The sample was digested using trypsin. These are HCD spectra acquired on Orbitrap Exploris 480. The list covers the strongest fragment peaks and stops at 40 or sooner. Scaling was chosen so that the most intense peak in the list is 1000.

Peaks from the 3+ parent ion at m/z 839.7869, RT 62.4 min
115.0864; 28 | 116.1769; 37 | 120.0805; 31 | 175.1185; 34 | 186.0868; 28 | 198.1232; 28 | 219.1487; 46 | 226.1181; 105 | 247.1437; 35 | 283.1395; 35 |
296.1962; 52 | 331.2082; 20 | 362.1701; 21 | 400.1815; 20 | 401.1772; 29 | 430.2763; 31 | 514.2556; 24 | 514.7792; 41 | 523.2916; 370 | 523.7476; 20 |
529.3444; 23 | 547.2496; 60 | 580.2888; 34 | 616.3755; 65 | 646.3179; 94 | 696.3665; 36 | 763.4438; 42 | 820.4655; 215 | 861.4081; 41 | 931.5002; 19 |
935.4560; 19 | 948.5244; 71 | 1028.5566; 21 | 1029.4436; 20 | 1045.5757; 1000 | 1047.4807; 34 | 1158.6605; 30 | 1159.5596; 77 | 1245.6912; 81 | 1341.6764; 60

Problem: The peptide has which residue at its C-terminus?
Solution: It is arginine (R).

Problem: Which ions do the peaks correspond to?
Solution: 175.1185 = y1; 331.2082 = y2; 430.2763 = y3; 529.3444 = y4; 616.3755 = y5; 763.4438 = y6; 820.4655 = y7; 948.5244 = y8; 1045.5757 = y9; 523.2916 = y9(2+); 1158.6605 = y10; 1245.6912 = y11; 247.1437 = b2; 362.1701 = b3; 547.2496 = b5; 646.3179 = b6; 861.4081 = b8; 931.5002 = y8-17; 1028.5566 = y9-17; 514.7792 = y9-17(2+); 401.1772 = b4-18; 1341.6764 = b13-18; 219.1487 = a2; 186.0868 = internal-GQ; 198.1232 = internal-PQ-28; 226.1181 = internal-PQ; 283.1395 = internal-PQG; 400.1815 = internal-DGQV; 120.0805 = imm F

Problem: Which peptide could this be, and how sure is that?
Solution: VFDGQVSQGQLLSIPQGFSVVK[Formyl]R
Confidence in the match: probable

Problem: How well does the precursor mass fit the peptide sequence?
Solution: The calculated m/z equals 839.7869; accordingly, the error equals +0.1 ppm.